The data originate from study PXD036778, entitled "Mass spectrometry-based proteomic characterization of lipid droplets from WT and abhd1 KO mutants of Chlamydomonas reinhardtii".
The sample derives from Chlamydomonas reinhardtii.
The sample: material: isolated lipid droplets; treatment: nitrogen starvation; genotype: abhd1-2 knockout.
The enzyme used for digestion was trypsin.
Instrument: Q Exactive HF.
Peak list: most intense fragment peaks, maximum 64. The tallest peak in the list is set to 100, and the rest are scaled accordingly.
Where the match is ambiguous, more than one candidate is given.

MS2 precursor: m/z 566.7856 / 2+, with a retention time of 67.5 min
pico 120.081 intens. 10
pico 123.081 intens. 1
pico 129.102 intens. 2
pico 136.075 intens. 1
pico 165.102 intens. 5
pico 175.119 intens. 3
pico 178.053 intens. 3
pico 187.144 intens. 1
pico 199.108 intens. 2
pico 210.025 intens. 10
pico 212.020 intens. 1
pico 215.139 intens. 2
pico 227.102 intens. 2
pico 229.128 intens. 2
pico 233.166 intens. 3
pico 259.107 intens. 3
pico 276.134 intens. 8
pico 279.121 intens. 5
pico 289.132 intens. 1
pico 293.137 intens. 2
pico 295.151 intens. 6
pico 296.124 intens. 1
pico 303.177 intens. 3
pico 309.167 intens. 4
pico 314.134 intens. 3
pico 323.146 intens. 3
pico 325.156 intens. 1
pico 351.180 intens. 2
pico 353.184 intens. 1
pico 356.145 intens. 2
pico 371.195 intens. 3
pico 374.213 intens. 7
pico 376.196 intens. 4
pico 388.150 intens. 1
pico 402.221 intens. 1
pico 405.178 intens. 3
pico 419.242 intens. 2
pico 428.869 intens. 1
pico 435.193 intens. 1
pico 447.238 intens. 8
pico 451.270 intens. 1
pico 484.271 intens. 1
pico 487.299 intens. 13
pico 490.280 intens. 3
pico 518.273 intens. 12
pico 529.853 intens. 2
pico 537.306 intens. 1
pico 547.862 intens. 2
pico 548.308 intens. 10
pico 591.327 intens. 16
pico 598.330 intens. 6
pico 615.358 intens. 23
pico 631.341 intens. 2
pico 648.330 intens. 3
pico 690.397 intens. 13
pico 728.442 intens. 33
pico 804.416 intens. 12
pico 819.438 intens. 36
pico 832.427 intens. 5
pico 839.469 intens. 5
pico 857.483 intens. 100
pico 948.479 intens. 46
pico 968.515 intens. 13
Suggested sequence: SPEEVTALMR
Probability: 99%
Close rivals: none found
Calculated mass: 1131.5594 Da
Bonds covered: 7 of 9
Source protein: Alkyl transferase (CHLRE_06g263289v5, A0A2K3DMU4)
Position in protein: 96-105
Species: Chlamydomonas reinhardtii
Measured neutral mass: 1131.557 Da
Residues the ladder does not order: S1-P2, L8-M9
Peak labels: y8 = 948.48 | y7 = 819.44 | y5 = 591.33 | y6 = 690.40 | y1 = 175.12 | b3 = 314.13 | y4 = 490.28 | PEE internal = 356.15 | y3 = 419.24 | y2-NH3 = 289.13 | b3-H2O = 296.12 | y3-NH3 = 402.22
Probably mixed in: FQELQLAAGR, charge 2, m/z 566.81; its peaks: b2 = 276.13 | y3 = 303.18 | y4 = 374.21 | b3 = 405.18 | y5 = 487.30 | y6 = 615.36 | y7 = 728.44 | y8 = 857.48